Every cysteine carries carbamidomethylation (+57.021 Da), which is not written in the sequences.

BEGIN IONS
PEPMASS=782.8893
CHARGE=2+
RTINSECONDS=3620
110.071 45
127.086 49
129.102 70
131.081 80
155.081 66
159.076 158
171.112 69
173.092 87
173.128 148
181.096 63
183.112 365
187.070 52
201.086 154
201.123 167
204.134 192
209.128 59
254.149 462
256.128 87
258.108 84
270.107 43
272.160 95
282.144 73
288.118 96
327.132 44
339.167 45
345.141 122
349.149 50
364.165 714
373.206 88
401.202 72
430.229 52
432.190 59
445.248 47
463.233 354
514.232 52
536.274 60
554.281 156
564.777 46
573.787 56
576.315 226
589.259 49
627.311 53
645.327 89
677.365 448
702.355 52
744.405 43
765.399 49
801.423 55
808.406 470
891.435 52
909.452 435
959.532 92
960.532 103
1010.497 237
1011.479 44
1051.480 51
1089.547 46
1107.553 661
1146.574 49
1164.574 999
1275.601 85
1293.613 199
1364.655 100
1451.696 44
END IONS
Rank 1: LSAEGPTTMTLVCGK (prob. 0.99)
Calculated monoisotopic mass: 1563.7637 Da
Explained intensity: 86%
Cleavages seen: 13 of 14
Neutral mass: 1563.764 Da
Stretches of unproven order: G14-K15
What each peak is: y(2)+ 204.13, y(3)+ 364.17, y(4)+ 463.23, y(5)+ 576.32, y(6)+ 677.37, y(7)+ 808.41, y(8)+ 909.45, y(9)+ 1010.50, y(10)+ 1107.55, y(10)++ 554.28, y(11)+ 1164.57, y(12)+ 1293.61, y(13)+ 1364.66, y(14)+ 1451.70, b(2)+ 201.12, b(3)+ 272.16, b(4)+ 401.20, y(1)-H2O+ 129.10, y(8)-H2O+ 891.44, y(10)-H2O+ 1089.55, y(11)-H2O+ 1146.57, y(11)-H2O++ 573.79, y(12)-H2O+ 1275.60, b(2)-H2O+ 183.11, b(3)-H2O+ 254.15, a(2)+ 173.13, a(4)+ 373.21, int GP-CO 127.09, int SA-CO 131.08, int GP 155.08, int SA 159.08, int AE-CO 173.09, int EG 187.07, int AE 201.09, int GPT 256.13, int AEG 258.11, int SAE-H2O 270.11, int SAE 288.12, int SAEG 345.14, int MTLV 445.25, int PTTMTL 645.33

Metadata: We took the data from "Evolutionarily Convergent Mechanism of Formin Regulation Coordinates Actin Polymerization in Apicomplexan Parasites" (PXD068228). Taxonomy: Toxoplasma gondii ME49. The enzyme used for digestion was trypsin. The spectra were recorded on Orbitrap Eclipse.